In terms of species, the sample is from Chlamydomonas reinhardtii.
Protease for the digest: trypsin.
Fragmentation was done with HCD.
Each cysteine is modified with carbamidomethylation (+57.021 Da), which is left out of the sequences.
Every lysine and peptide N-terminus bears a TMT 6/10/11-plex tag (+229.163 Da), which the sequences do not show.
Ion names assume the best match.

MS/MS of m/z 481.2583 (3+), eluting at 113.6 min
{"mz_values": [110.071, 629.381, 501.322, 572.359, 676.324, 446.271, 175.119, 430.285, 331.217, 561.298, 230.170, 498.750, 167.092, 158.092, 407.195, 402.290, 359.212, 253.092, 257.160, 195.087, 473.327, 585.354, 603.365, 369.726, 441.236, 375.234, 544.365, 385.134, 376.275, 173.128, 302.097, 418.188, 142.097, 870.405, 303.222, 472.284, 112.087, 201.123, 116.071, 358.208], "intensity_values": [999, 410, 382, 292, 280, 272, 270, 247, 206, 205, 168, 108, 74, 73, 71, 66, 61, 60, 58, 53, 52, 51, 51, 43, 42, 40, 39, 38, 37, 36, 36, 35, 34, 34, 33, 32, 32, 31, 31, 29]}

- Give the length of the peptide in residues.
  12 residues long.

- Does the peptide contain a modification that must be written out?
  Modifications to report: none.

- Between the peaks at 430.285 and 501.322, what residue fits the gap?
  They sit 71.037 apart, and that matches alanine (A) (residue mass 71.037).

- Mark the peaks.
  y1 (175.119); y3 (375.234); y4 (446.271); y5 (561.298); y6 (676.324); y7²⁺ (407.195); y8 (870.405); b1 (331.217); b2 (430.285); b3 (501.322); b4 (572.359); b5 (629.381); b7²⁺ (441.236); b8²⁺ (498.750); y1-NH3 (158.092); y2-NH3 (257.160); y3-NH3 (358.208); a1 (303.222); a2 (402.290); a3 (473.327); a4 (544.365); internal GH-CO (167.092); internal TV-CO (173.128); internal GH (195.087); internal TV (201.123); internal HD (253.092); internal DDA (302.097); imm(H) (110.071); imm(R-NH3) (112.087); whole tag (230.170)

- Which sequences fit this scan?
  TVAAGHDDATVR, 99%

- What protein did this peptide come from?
  Uncharacterized protein (CHLRE_10g423600v5, A0A2K3D9D5), residues 1893 to 1904.

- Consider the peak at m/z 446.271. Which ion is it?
  What appears at m/z 446.271 is y4, namely the last 4 residues (ATVR), charge 1+.